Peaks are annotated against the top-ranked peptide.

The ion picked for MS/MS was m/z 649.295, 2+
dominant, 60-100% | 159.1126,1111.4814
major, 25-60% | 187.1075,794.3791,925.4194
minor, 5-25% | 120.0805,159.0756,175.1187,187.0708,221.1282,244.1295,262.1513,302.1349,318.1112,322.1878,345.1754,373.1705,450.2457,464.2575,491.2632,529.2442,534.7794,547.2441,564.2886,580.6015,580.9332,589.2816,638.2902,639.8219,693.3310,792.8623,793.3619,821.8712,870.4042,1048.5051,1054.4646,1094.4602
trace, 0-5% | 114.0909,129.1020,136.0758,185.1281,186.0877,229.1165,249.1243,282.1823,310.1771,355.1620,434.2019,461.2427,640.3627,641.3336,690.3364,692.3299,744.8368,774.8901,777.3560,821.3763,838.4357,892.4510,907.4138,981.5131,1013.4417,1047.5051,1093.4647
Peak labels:
  120.0805 immonium F
  159.0756 int GE-CO
  159.1126 a2
  175.1187 y1
  187.0708 int GE
  187.1075 b2
  244.1295 b3
  318.1112 int GEM
  322.1878 y2
  345.1754 a4
  355.1620 b4-H2O
  373.1705 b4
  450.2457 y3
  547.2441 y9-H2O²⁺
  564.2886 y4
  693.3310 y5
  777.3560 y6-NH3
  794.3791 y6
  907.4138 y7-H2O
  925.4194 y7
  1054.4646 y8
  1093.4647 y9-H2O
  1094.4602 y9-NH3
  1111.4814 y9
Sequence: SVGEMTENQFR (confidence 99%)
Elemental formula: C53H84N16O20S; Explained intensity: 69%; Bond coverage: 9 of 10; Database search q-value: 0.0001; Precursor neutral mass: 1296.575 Da; Stretches of unproven order: S1-V2

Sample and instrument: Proteolysis was carried out with trypsin. Spectra from LTQ Orbitrap, fragmentation method HCD.